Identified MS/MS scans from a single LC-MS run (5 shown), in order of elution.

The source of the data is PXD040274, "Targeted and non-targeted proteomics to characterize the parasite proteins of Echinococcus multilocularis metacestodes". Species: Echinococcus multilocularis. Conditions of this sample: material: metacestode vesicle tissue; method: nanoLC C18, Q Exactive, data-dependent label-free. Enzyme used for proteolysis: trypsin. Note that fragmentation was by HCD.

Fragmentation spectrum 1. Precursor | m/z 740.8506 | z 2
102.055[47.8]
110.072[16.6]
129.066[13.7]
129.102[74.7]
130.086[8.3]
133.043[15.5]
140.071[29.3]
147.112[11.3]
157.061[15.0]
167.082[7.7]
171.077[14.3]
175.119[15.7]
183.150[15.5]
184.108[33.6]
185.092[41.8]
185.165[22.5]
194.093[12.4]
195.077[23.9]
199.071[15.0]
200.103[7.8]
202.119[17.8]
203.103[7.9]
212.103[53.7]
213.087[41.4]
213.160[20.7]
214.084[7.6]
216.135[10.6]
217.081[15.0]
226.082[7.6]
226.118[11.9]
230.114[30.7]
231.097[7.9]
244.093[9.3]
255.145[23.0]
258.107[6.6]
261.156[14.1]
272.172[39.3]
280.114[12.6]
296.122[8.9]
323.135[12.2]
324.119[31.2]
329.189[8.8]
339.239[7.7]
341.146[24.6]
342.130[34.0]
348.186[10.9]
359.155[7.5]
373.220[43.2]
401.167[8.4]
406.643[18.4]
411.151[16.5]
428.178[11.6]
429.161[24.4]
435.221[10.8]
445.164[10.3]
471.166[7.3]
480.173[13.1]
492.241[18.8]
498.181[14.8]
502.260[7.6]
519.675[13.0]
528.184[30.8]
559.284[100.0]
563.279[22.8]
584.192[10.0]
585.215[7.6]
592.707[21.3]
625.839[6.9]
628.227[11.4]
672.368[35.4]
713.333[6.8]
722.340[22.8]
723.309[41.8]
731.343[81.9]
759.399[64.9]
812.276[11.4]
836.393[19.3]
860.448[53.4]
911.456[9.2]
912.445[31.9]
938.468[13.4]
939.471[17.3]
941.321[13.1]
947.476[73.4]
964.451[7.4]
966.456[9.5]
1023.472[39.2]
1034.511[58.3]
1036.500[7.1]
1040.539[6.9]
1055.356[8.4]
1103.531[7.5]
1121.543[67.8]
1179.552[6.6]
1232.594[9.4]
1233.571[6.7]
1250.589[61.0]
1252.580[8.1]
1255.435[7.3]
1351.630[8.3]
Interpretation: QTESSSTSIGETPR as its M+1 isotope, probability 0.99
Calculated mass: 1478.6849 Da; Protein match: Adhesion regulating molecule 1 (A0A068Y5M1)
Peak annotations:
m/z 102.06: immonium E
m/z 175.12: y1
m/z 199.07: internal-ES-H2O
m/z 202.12: a2
m/z 203.10: internal-TE-CO
m/z 212.10: b2-H2O
m/z 213.09: b2-NH3
m/z 217.08: internal-ES
m/z 230.11: b2
m/z 231.10: internal-TE
m/z 255.15: y2-NH3
m/z 272.17: y2
m/z 341.15: b3-H2O
m/z 342.13: b3-NH3
m/z 359.16: b3
m/z 373.22: y3
m/z 428.18: b4-H2O
m/z 429.16: b4-NH3
m/z 502.26: y4
m/z 559.28: y5
m/z 672.37: y6
m/z 731.34: parent-H2O++
m/z 759.40: y7
m/z 860.45: y8
m/z 947.48: y9
m/z 1034.51: y10
m/z 1103.53: y11-H2O
m/z 1121.54: y11
m/z 1250.59: y12
m/z 1351.63: y13

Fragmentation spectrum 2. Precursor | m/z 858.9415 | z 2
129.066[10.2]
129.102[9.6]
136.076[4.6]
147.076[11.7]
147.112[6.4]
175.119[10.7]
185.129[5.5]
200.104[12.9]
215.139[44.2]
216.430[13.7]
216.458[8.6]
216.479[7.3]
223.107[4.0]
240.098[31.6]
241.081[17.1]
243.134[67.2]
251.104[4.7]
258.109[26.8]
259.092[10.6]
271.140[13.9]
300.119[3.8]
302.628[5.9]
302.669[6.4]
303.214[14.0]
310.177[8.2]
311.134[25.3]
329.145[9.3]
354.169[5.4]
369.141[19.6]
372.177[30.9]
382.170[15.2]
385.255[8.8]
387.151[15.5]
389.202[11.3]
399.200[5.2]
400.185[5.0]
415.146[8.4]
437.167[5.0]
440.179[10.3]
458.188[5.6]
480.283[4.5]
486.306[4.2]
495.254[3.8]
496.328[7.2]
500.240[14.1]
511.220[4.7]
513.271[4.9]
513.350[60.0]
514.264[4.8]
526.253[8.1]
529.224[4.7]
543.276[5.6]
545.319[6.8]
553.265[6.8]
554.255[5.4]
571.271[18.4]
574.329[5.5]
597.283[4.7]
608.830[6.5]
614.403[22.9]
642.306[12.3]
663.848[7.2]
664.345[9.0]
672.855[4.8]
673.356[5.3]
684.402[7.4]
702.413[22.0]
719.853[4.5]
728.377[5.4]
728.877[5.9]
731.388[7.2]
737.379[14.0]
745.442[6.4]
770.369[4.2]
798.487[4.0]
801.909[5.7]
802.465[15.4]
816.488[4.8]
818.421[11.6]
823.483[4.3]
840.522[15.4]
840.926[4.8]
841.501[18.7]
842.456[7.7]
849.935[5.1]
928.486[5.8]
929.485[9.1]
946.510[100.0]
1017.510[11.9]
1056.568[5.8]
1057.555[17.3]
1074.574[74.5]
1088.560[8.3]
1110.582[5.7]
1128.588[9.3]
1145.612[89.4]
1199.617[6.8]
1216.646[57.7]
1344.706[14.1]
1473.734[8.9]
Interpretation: LEEQAAQSGGMTPIRK as its M+1 isotope, probability 0.99
Calculated mass: 1714.8672 Da; Protein match: Secretory carrier-associated membrane protein (EmuJ_001016100, A0A068YJU6)
Peak annotations:
m/z 129.10: y1-H2O
m/z 147.11: y1
m/z 200.10: internal-QA
m/z 215.14: a2
m/z 240.10: internal-EQ-H2O
m/z 241.08: internal-EE-H2O
m/z 243.13: b2
m/z 258.11: internal-EQ
m/z 259.09: internal-EE
m/z 271.14: internal-QAA
m/z 303.21: y2
m/z 311.13: internal-EQA-H2O
m/z 329.15: internal-EQA
m/z 354.17: b3-H2O
m/z 369.14: internal-EEQ-H2O
m/z 372.18: b3
m/z 387.15: internal-EEQ
m/z 399.20: internal-QAAQ
m/z 400.19: internal-EQAA
m/z 458.19: internal-EEQA
m/z 496.33: y4-NH3
m/z 500.24: b4
m/z 513.35: y4
m/z 543.28: a5
m/z 553.27: b5-H2O
m/z 554.26: b5-NH3
m/z 571.27: b5
m/z 608.83: y12++
m/z 614.40: y5
m/z 642.31: b6
m/z 663.85: y13-H2O++
m/z 664.35: y13-NH3++
m/z 672.86: y13++
m/z 673.36: y13++ isotope
m/z 728.38: y14-H2O++
m/z 728.88: y14-NH3++
m/z 737.38: y14++
m/z 745.44: y6
m/z 770.37: b7
m/z 801.91: y15++
m/z 802.47: y7
m/z 842.46: y8-NH3
m/z 849.94: parent-NH3++
m/z 929.49: y9-NH3
m/z 946.51: y9
m/z 1056.57: y10-H2O
m/z 1057.56: y10-NH3
m/z 1074.57: y10
m/z 1128.59: y11-NH3
m/z 1145.61: y11
m/z 1199.62: y12-NH3
m/z 1216.65: y12
m/z 1344.71: y13
m/z 1473.73: y14

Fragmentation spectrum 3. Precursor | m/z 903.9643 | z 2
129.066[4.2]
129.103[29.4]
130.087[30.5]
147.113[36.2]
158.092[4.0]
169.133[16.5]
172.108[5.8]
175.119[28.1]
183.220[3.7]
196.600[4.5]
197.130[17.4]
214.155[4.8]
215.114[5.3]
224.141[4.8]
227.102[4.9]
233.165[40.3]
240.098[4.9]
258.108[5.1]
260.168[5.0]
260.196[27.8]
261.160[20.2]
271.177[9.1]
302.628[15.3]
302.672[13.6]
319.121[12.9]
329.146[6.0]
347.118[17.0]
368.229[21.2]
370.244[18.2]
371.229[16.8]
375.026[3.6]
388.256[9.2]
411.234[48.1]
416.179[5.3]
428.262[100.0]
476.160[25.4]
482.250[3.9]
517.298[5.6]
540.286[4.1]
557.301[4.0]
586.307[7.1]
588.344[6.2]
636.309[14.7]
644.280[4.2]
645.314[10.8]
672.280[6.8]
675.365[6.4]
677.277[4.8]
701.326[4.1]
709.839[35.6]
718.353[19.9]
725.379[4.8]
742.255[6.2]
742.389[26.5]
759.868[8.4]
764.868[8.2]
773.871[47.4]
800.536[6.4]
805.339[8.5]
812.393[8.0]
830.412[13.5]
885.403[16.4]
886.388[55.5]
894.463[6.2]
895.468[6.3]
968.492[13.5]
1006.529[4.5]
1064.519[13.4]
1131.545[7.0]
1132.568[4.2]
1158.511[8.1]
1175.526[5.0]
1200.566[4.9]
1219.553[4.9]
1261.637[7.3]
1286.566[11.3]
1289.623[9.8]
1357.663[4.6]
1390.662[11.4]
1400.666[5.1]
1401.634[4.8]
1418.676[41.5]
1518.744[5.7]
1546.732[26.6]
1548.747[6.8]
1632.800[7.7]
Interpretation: FISTHRPEYSAEQIK as its M+1 isotope, probability 0.99
Calculated mass: 1804.9108 Da; Protein match: Annexin (EmuJ_000041300, A0A087VX61)
Peak annotations:
m/z 129.10: y1-H2O
m/z 130.09: y1-NH3
m/z 147.11: y1
m/z 227.10: internal-PE
m/z 233.17: a2
m/z 240.10: internal-EQ-H2O
m/z 258.11: internal-EQ
m/z 260.20: y2
m/z 261.16: b2
m/z 329.15: internal-AEQ
m/z 370.24: y3-H2O
m/z 371.23: y3-NH3
m/z 388.26: y3
m/z 416.18: internal-SAEQ
m/z 482.25: internal-STHR
m/z 517.30: y4
m/z 586.31: b5
m/z 588.34: y5
m/z 636.31: b11-H2O++
m/z 645.31: b11++
m/z 675.37: y6
m/z 677.28: internal-PEYSAE
m/z 701.33: b12-NH3++
m/z 709.84: b12++
m/z 725.38: b6-NH3
m/z 742.39: b6
m/z 764.87: b13-H2O++
m/z 773.87: b13++
m/z 830.41: b14++
m/z 894.46: parent-H2O++
m/z 968.49: b8
m/z 1064.52: y9
m/z 1131.55: b9
m/z 1200.57: b10-H2O
m/z 1261.64: a11
m/z 1289.62: b11
m/z 1357.66: y11
m/z 1400.67: b12-H2O
m/z 1401.63: b12-NH3
m/z 1418.68: b12
m/z 1518.74: a13
m/z 1546.73: b13

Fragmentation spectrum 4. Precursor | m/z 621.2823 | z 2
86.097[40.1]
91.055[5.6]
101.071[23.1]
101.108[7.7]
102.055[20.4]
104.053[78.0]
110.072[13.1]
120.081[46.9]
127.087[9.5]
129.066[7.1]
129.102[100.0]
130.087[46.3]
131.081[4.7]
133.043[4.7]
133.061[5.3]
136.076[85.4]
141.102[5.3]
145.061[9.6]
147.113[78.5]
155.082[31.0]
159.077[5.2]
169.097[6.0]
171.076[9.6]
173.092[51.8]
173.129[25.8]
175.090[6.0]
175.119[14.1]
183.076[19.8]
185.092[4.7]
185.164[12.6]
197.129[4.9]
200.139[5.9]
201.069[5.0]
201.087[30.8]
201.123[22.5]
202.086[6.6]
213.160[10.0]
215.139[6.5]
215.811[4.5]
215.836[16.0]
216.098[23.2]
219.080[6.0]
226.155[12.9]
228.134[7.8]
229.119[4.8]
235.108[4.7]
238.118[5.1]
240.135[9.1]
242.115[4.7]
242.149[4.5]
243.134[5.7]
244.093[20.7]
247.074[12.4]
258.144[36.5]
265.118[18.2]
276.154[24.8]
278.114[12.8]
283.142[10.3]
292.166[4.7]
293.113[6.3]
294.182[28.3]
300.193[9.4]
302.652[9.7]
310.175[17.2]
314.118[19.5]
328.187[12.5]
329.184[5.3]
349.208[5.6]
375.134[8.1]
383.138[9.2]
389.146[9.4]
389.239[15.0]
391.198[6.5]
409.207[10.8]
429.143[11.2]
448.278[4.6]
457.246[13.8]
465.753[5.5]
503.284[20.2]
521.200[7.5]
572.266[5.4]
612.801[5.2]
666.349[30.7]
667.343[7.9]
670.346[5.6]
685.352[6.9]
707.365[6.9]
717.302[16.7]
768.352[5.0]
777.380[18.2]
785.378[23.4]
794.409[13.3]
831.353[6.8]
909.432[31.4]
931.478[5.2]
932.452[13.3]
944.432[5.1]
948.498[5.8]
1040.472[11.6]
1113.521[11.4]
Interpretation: EAMDQYNIEK as its M+1 isotope, probability 0.99
Calculated mass: 1239.5442 Da; Protein match: Dynein light chain (EmuJ_000940500, A0A068YH99)
Peak annotations:
m/z 86.10: immonium L/I
m/z 101.07: immonium Q
m/z 101.11: immonium K
m/z 102.06: a1
m/z 104.05: immonium M
m/z 129.10: y1-H2O
m/z 130.09: y1-NH3
m/z 136.08: immonium Y
m/z 147.11: y1
m/z 173.09: a2
m/z 183.08: b2-H2O
m/z 200.14: internal-NI-CO
m/z 201.09: b2
m/z 215.14: internal-IE-CO
m/z 216.10: internal-DQ-CO
m/z 219.08: internal-MD-CO
m/z 228.13: internal-NI
m/z 243.13: internal-IE
m/z 244.09: internal-DQ
m/z 247.07: internal-MD
m/z 258.14: y2-H2O
m/z 276.15: y2
m/z 278.11: internal-YN
m/z 314.12: b3-H2O
m/z 375.13: internal-MDQ
m/z 389.24: y3
m/z 391.20: internal-YNI
m/z 429.14: b4-H2O
m/z 503.28: y4
m/z 521.20: internal-DQYN
m/z 666.35: y5
m/z 777.38: y6-NH3
m/z 794.41: y6
m/z 909.43: y7
m/z 1040.47: y8

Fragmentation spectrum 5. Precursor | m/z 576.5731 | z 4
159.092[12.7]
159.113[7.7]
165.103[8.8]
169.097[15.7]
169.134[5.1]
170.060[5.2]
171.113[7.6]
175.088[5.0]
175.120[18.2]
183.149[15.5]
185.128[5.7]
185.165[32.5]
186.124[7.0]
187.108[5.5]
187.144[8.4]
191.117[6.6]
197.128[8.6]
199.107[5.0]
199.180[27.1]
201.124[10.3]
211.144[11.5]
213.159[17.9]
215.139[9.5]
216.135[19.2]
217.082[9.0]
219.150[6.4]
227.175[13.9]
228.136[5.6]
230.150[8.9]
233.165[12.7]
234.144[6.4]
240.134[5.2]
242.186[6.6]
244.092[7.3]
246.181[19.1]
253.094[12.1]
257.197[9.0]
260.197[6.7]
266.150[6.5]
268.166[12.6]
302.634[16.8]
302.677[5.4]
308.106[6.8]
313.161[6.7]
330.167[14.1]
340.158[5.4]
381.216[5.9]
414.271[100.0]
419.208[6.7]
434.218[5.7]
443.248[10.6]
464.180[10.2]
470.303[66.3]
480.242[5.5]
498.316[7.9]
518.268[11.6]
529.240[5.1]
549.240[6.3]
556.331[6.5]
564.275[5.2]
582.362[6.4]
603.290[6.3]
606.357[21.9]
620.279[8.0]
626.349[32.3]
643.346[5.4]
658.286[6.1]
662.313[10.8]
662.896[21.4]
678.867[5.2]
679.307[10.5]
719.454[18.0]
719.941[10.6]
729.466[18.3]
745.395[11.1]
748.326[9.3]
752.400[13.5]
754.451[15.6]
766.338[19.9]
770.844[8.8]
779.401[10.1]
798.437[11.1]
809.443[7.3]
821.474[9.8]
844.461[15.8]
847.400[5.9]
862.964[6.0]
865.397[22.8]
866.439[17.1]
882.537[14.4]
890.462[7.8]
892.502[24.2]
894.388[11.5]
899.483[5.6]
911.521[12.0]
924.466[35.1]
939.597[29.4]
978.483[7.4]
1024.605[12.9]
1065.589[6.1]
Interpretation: SKYGQDSVILTDIKKPDPAVK as its M+1 isotope, probability 0.99
Calculated mass: 2301.2580 Da; Protein match: L-threonine 3-dehydrogenase, mitochondrial (EmuJ_000511900, A0A068Y017)
Peak annotations:
m/z 159.11: y3++
m/z 199.11: b2-NH3
m/z 216.14: b2
m/z 246.18: y2
m/z 268.17: internal-PAV
m/z 330.17: internal-LTD
m/z 340.16: b6++
m/z 414.27: y4
m/z 443.25: internal-ILTD
m/z 464.18: internal-YGQD
m/z 480.24: internal-PDPAV
m/z 498.32: y9++
m/z 564.28: b5
m/z 606.36: y11++
m/z 626.35: y6
m/z 662.90: y12++
m/z 679.31: b6
m/z 748.33: b7-H2O
m/z 754.45: y7
m/z 766.34: b7
m/z 847.40: b8-H2O
m/z 865.40: b8
m/z 882.54: y8
m/z 978.48: b9